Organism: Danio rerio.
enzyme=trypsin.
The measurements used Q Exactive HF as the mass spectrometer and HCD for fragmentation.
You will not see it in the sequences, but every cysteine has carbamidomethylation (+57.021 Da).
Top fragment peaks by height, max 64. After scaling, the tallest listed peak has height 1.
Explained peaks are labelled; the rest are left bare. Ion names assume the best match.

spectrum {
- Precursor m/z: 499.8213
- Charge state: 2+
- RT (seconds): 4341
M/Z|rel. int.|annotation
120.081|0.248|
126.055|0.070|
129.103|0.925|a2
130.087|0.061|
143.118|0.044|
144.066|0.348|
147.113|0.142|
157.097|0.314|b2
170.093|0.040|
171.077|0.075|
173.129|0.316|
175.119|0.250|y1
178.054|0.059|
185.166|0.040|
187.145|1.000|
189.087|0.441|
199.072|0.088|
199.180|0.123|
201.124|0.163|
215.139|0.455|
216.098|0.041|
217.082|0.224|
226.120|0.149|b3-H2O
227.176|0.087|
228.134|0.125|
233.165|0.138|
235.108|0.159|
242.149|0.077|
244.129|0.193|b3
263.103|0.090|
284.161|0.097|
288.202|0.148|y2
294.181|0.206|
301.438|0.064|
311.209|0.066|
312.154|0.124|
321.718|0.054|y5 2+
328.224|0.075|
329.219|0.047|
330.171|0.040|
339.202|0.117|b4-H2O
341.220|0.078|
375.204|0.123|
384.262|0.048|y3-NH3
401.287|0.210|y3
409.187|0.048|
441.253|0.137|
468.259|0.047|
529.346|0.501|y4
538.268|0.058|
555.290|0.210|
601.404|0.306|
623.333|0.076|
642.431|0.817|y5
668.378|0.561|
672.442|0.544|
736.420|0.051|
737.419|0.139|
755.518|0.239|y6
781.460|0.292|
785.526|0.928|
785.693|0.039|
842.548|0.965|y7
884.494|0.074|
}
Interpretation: GVSLLQLLR [0.99]
Modified residues: none
Elemental formula: C45H83N13O12
Error: -0.4 ppm
Cleavages seen: 7 of 8
Observed mass: 997.628 Da
Residues whose order the peaks leave open: G1-V2
Probably mixed in: DTILNFFK, 2+, precursor 499.27. Ions: 147.113 = y1 | 217.082 = b2 | 294.181 = y2 | 441.253 = y3 | 555.290 = y4 | 668.378 = y5 | 781.460 = y6